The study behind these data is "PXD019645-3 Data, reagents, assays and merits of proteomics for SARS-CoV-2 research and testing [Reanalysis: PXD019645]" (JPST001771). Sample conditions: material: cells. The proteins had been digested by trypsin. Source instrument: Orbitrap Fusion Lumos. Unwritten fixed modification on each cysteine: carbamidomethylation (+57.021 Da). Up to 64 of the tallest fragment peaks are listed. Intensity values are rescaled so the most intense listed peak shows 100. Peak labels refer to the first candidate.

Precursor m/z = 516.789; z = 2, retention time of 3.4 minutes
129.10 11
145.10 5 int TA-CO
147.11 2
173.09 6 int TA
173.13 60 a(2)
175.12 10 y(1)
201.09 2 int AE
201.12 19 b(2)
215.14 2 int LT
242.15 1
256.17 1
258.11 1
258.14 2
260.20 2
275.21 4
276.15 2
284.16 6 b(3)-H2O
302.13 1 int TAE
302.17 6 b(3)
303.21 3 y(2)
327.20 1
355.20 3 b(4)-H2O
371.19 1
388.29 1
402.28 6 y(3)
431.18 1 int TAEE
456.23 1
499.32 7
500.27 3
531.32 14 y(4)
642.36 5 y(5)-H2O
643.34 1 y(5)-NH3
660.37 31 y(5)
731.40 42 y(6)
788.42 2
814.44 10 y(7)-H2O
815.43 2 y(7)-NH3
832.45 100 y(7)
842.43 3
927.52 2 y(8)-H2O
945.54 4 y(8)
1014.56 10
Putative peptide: SLTAEEVKR, probability 99%
Share of listed intensity explained: 86%
Measured neutral mass: 1031.563 Da
Stretches of unproven order: none